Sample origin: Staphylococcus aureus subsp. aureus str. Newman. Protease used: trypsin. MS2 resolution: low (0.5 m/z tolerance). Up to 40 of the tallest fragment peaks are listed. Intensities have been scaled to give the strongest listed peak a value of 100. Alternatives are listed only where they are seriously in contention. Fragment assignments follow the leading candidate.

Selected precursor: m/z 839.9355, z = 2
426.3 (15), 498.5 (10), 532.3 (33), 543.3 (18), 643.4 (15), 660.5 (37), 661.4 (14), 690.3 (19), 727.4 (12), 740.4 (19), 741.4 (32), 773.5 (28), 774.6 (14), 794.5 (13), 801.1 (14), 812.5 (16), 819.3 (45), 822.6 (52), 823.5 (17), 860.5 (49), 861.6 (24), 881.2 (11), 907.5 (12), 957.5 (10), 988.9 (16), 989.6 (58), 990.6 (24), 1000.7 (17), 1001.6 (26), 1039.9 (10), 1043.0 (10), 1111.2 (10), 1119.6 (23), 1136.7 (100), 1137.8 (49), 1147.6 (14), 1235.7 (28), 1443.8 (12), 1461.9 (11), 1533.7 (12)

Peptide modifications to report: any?
None to report.

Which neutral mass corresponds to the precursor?
1677.856 Da, i.e. (m/z − 1.00728) × 2.

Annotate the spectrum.
y5 532.3 | y6 660.5 | y7 773.5 | y8 860.5 | y9 989.6 | y10 1136.7 | y11 1235.7 | b6 543.3 | b7 690.3 | b8 819.3 | b11 1147.6 | b14 1461.9 | y6-NH3 643.4 | b5-H2O 426.3 | b10-H2O 1001.6 | b14-H2O 1443.8 | y10-NH3 or a11 1119.6 | y6 M+1 661.4 | y7 M+1 774.6 | y8 M+1 861.6 | y9 M+1 990.6 | y10 M+1 1137.8

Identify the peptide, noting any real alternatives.
SAVDAVFESIQNSLAK (confidence 0.99)

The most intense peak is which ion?
The peak at m/z 1136.7 comes from y10, that is, the last 10 residues (FESIQNSLAK), charge 1+.